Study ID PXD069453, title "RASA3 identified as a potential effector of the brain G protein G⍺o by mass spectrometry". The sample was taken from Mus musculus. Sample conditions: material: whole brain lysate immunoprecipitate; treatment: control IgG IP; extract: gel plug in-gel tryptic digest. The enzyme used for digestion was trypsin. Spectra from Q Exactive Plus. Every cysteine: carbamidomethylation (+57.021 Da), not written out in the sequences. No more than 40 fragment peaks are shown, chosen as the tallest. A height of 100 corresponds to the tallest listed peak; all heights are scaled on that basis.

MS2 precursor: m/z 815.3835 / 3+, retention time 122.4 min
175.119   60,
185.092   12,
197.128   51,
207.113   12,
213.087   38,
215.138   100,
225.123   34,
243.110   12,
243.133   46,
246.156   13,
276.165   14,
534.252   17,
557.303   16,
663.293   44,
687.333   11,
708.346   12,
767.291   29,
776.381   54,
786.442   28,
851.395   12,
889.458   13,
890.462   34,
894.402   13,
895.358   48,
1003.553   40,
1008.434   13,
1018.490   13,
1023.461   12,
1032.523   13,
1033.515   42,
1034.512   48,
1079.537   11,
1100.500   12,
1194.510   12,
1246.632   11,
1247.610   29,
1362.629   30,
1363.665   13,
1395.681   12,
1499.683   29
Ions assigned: y(1) at 175.119; y(2) at 276.165; y(4) at 534.252; y(5) at 663.293; y(6) at 776.381; y(7) at 889.458; y(8) at 1018.490; y(10) at 1247.610; y(11) at 1362.629; y(12) at 1499.683; b(2) at 243.133; b(2)-H2O at 225.123; a(2) at 215.138
Proposed sequence: ELSSAESQLHDTQELLQ(deam)EETR
ID confidence: secure
Modifications: deamidation on Q17
Formula: C100H162N28O43
Monoisotopic mass: 2443.1351 Da
Error: -2.6 ppm
Share of listed intensity explained: 45%
Observed mass: 2443.129 Da